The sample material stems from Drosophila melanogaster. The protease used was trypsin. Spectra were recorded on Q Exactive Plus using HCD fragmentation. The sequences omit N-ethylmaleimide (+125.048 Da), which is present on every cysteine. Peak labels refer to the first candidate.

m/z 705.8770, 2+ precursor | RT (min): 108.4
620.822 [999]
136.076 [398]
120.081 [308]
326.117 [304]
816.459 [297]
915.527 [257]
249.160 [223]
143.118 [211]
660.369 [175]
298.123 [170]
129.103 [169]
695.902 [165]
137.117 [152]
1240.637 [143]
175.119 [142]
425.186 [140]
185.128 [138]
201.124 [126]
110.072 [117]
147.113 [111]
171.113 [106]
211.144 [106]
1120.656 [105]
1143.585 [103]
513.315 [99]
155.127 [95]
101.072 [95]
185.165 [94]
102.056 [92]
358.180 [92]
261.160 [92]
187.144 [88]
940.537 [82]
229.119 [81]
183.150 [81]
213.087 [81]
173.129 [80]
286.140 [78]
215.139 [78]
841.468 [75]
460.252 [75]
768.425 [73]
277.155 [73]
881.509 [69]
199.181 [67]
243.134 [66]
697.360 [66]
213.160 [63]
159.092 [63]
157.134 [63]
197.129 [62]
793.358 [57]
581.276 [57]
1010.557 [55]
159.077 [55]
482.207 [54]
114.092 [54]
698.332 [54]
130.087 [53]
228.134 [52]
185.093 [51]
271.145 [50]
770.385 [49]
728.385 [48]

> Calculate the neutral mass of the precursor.
1409.739 Da; that is (m/z − 1.00728) times 2.

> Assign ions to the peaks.
m/z 102.056: imm. E
m/z 143.118: a2
m/z 171.113: b2
m/z 175.119: y1
m/z 286.140: int(GVE)
m/z 425.186: int(VPC)
m/z 460.252: y4
m/z 482.207: int(PCVG)
m/z 581.276: int(PCVGV)
m/z 620.822: y11²⁺
m/z 660.369: y6
m/z 697.360: precursor-NH3²⁺
m/z 816.459: y8
m/z 915.527: y9
m/z 1143.585: y10
m/z 1240.637: y11

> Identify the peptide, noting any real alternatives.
{"AVPCVGVSIGVER": 0.99}